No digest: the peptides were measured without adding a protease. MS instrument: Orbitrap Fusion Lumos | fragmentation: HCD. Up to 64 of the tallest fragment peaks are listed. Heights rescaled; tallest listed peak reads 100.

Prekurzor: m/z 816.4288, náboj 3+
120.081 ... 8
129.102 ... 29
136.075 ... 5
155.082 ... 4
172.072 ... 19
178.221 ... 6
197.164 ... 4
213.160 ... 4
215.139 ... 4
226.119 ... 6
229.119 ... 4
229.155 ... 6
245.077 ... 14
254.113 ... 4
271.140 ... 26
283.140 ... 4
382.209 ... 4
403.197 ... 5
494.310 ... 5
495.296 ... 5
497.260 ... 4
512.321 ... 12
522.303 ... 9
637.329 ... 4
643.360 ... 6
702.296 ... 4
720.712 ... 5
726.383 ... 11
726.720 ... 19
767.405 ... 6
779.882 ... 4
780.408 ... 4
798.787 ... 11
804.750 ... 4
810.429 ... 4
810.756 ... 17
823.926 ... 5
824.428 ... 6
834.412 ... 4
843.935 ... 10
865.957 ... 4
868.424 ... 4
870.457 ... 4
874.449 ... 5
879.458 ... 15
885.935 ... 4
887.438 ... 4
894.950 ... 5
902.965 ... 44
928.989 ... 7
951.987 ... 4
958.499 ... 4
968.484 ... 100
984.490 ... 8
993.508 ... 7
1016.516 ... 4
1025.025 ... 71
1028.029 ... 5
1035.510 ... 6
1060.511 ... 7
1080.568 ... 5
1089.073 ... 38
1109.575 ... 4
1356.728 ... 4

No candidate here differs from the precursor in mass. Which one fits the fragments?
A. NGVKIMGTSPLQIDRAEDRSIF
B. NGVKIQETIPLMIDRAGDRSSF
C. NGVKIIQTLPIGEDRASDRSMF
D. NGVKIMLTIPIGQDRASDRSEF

The answer is NGVKIMGTSPLQIDRAEDRSIF, option A.

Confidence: 99%
Peak identities: imm(F) at 120.08 | b2 at 172.07 | internal-ID at 229.12 | internal-ED at 245.08 | b3-17 at 254.11 | b3 at 271.14 | b4-17 at 382.21 | b5-18 at 494.31 | b5-17 at 495.30 | y8^2+ at 497.26 | b5 at 512.32 | y4 at 522.30 | y5 at 637.33 | b6 at 643.36 | y19^3+ at 726.38 | y19^3+ M+1 at 726.72 | y13^2+ at 780.41 | parent-18^3+ at 810.43 | parent-17^3+ at 810.76 | y14^2+ at 823.93 | y14^2+ M+1 at 824.43 | b9-18 at 870.46 | y15^2+ at 874.45 | y16^2+ at 902.97 | y17^2+ at 968.48 | y8 at 993.51 | y18-17^2+ at 1016.52 | y18^2+ at 1025.03 | y19^2+ at 1089.07